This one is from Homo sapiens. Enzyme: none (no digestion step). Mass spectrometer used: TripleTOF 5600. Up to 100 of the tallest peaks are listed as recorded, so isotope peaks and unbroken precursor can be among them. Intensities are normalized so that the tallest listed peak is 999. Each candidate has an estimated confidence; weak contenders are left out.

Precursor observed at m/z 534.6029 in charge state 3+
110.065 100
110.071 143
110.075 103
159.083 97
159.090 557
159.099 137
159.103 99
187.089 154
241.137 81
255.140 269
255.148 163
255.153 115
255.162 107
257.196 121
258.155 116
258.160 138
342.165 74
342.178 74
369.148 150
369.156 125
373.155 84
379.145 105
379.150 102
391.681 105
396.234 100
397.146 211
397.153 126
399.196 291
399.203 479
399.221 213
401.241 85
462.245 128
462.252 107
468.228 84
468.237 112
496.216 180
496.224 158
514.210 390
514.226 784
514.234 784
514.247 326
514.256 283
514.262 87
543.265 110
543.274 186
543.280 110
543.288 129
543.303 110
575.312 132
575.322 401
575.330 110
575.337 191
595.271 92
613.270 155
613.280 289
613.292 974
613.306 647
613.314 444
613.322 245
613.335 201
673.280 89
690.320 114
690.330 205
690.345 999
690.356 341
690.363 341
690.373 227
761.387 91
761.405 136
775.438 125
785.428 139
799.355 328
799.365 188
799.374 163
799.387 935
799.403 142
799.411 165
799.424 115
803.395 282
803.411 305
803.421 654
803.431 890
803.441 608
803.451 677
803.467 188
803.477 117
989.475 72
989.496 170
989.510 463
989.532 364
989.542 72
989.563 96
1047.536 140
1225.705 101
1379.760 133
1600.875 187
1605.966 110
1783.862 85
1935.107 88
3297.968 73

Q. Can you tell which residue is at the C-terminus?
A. Valine, symbol V.

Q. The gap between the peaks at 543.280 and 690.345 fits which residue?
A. That is a gap of 147.065, so it matches phenylalanine (F) (residue mass 147.068).

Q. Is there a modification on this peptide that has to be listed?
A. No.

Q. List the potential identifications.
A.
* DLKGEFIWVDGSHV: 99%

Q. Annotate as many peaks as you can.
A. imm. H 110.071, imm. W 159.090, y2 255.148, y3 342.178, int(DGSH) 397.146, y4 399.196, y5-H2O 496.216, y5 514.226, int(IWVD) 514.262, b5 543.280, y6 613.292, b6 690.345, a7 775.438, b7-H2O 785.428, y7 799.374, b7 803.431, b8 989.510

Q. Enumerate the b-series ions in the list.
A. b5, b6, b7 and b8.

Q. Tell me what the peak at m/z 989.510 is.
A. m/z 989.510 = b8; the first 8 residues (DLKGEFIW), charge 1+.